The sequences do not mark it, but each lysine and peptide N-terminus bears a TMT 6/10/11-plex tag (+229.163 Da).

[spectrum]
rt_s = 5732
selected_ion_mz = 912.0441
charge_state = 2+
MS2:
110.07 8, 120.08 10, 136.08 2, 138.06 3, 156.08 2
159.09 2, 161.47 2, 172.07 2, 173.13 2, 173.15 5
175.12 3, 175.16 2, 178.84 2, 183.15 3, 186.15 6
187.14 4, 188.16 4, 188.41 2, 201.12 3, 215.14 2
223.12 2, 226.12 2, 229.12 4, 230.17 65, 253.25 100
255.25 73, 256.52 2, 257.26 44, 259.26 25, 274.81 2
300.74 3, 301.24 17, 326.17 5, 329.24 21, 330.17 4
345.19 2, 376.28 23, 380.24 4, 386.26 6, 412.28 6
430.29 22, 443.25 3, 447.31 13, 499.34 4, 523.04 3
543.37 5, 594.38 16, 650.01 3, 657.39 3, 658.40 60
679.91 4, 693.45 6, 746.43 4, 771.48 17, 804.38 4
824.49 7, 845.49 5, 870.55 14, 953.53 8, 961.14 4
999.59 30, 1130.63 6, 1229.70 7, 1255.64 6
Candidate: VTIDLVEMVFAK (0.65); or VTLDLVEMVFAK (0.35)
Interpreted peaks (best match): imm(F) (120.08); whole tag (230.17); a1 (301.24); b1 (329.24); int. TID (330.17); y1 (376.28); b2-H2O (412.28); b2 (430.29); int. TIDL (443.25); y2 (447.31); b3 (543.37); y3 (594.38); b4 (658.40); y4 (693.45); b5 (771.48); y5 (824.49); b6 (870.55); y6 (953.53); b7 (999.59); b8 (1130.63); b9 (1229.70)

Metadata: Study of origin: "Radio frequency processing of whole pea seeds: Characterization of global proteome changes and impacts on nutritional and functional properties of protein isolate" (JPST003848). The specimen is from Lathyrus oleraceus subsp. oleraceus. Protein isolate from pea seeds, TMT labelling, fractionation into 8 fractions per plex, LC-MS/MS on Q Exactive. Conditions of this sample: material: seed protein isolate. Enzymatic digestion was performed using trypsin. The experiment used Q Exactive as its mass spectrometer.